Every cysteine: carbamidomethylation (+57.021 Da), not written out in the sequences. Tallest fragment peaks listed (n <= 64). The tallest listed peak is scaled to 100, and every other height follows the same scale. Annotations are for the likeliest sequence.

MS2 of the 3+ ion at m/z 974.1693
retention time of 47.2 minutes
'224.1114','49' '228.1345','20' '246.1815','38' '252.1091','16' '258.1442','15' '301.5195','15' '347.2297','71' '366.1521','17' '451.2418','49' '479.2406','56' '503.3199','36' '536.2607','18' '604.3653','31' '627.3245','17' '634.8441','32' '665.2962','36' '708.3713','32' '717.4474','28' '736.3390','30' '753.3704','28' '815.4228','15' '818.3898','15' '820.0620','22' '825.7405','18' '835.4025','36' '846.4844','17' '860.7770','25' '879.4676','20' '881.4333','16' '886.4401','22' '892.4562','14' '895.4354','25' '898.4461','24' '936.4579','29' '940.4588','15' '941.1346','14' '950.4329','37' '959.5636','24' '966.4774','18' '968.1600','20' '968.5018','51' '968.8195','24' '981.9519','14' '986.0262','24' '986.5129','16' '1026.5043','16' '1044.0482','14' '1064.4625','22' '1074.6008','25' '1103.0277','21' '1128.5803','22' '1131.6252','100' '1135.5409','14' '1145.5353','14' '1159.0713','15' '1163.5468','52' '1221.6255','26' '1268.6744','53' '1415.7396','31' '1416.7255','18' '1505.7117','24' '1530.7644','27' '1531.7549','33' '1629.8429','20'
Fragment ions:
  246.1815 y2
  347.2297 y3
  503.3199 y5
  604.3653 y6
  717.4474 y7
  846.4844 y8
  959.5636 y9
  1074.6008 y10
  1131.6252 y11
  1268.6744 y12
  634.8441 y12++
  1415.7396 y13
  708.3713 y13++
  1530.7644 y14
  1629.8429 y15
  815.4228 y15++
  879.4676 y16++
  986.0262 y18++
  1128.5803 y21++
  1221.6255 y23++
  228.1345 b2
  479.2406 b5
  536.2607 b6
  665.2962 b7
  736.3390 b8
  835.4025 b9
  950.4329 b10
  1064.4625 b11
  1163.5468 b12
  1505.7117 b15
  753.3704 b15++
  895.4354 b17++
  1159.0713 b22++
  818.3898 b9-NH3
  1145.5353 b12-H2O
  886.4401 b17-H2O++
  451.2418 a5
  1135.5409 a12
  968.1600 prec-H2O+++
  968.5018 prec-NH3+++
  252.1091 int. GGH
  258.1442 int. TGV
  366.1521 int. NGGH
  1531.7549 y14 M+1
Call: INGGHGEAVDNVKVDFHGDLELTGVTVK - near certain, 99%
Modifications: none
Monoisotopic mass: 2919.4726 Da
Precursor mass error: +4.6 ppm
Intensity explained: 77%
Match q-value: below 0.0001

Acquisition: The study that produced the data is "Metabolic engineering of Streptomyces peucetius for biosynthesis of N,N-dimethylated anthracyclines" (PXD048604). Species: Streptomyces peucetius subsp. caesius. The sample was digested using trypsin. Setup: Q Exactive HF, HCD.